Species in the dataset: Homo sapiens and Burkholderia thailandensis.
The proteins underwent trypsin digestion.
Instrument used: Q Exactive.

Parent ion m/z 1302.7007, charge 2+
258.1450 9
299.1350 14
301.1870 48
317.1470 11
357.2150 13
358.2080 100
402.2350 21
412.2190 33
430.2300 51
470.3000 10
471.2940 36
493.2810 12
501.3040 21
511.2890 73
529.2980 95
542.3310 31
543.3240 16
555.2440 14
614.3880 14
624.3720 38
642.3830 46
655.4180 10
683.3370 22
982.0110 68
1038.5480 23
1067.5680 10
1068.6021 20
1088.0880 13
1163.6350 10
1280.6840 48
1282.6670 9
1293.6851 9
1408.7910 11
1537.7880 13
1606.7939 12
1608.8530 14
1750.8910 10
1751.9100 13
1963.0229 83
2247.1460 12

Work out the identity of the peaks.
y3 (301.1870); y4 (358.2080); y5 (471.2940); y6 (542.3310); y7 (655.4180); y11 (1068.6021); y13 (1280.6840); y14 (1408.7910); y16 (1608.8530); y20 (1963.0229); y20^2+ (982.0110); y21^2+ (1038.5480); y22^2+ (1088.0880); b4 (317.1470); b5 (430.2300); b6 (529.2980); b7 (642.3830); b12 (1067.5680); b4-18 (299.1350); b5-18 (412.2190); b6-18 (511.2890); b7-18 (624.3720); a5 (402.2350); a6 (501.3040); a7 (614.3880); prec-18^2+ (1293.6851); EK internal (258.1450); SGIV internal (357.2150); PDAAAE internal (555.2440)

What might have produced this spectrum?
TASGIVIPDAAAEKPDQGEVLAIGPGK
Certainty: 99%
Not ruled out: none